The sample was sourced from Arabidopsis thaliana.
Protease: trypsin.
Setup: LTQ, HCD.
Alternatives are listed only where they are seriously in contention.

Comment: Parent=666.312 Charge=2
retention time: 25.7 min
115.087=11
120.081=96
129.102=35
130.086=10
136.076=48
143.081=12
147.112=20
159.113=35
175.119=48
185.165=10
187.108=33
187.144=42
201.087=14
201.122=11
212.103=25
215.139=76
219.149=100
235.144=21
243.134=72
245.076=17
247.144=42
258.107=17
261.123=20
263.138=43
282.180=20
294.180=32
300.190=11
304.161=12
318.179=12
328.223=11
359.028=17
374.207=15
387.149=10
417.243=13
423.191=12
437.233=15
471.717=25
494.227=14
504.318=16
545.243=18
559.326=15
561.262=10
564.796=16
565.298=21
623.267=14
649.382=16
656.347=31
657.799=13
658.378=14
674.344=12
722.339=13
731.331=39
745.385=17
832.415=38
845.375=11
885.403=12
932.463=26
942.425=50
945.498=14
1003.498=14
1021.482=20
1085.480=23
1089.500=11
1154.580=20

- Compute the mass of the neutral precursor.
  The neutral mass is 1330.609 Da, from (m/z − 1.00728) × 2.

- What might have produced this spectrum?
  FVAEYVEAM[Oxidation]EK (prob. 99%)

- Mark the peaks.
  120.081,imm(F)
129.102,y1-H2O
130.086,y1-NH3
136.076,imm(Y)
147.112,y1
219.149,a2
247.144,b2
318.179,b3
423.191,y3
494.227,y4
623.267,y5
657.799,precursor-NH3++
722.339,y6
885.403,y7
1021.482,y9-CH4SO
1085.480,y9
Probably co-isolated: TLLANC[Carbamidomethyl]VAAGNVK, 2+, precursor 665.86. Ions: b2 215.139, b3 328.223, y4 417.243, y9 932.463, y10 1003.498